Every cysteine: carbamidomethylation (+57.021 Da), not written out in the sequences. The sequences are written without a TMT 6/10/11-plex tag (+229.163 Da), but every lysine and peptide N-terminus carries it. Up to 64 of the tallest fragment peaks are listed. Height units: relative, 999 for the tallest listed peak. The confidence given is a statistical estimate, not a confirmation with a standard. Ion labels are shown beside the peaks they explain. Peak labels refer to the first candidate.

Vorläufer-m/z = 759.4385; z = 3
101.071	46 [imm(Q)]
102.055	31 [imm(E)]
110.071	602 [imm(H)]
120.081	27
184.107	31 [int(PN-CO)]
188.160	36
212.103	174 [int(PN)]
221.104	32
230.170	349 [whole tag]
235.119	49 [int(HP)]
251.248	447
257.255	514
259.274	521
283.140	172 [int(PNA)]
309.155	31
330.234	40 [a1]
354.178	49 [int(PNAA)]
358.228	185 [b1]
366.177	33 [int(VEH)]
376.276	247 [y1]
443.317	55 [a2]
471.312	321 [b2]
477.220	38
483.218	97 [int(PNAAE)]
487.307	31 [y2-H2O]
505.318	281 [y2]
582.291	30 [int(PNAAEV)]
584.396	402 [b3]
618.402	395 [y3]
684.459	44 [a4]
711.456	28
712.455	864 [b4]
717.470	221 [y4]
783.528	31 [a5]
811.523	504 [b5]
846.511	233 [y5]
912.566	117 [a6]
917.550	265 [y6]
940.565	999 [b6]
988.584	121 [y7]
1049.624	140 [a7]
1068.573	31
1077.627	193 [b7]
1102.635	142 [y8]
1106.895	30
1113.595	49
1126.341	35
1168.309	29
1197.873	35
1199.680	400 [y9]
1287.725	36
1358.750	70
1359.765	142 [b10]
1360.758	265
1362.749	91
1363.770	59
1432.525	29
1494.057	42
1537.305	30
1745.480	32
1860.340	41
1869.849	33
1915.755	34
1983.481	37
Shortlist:
1) QLLQVEHPNAAEVIEK	0.99
Mods: only the fixed ones
Elemental formula: C96[13C]8H172N24[15N]2O30
Precursor error: -0.2 ppm
Share of listed intensity explained: 75%
Bonds covered: 15 of 15
Protein: Spectrin beta chain (MGAL_10B079156, A0A8B6DFL6)
Species: Mytilus galloprovincialis
Observed mass: 2275.294 Da
Residues the ladder does not order: none

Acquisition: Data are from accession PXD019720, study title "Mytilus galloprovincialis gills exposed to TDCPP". Sample source (organism): Mytilus galloprovincialis. Recorded for this sample: run type: fraction series; material: gills; mixed conditions: control, solvent control (acetone) and TDCPP 10 µg/L at 7 and 28 days; extract: high pH reversed-phase peptide fraction; fraction: fraction 4. Cleaved with trypsin. Instrument used: LTQ Orbitrap Elite.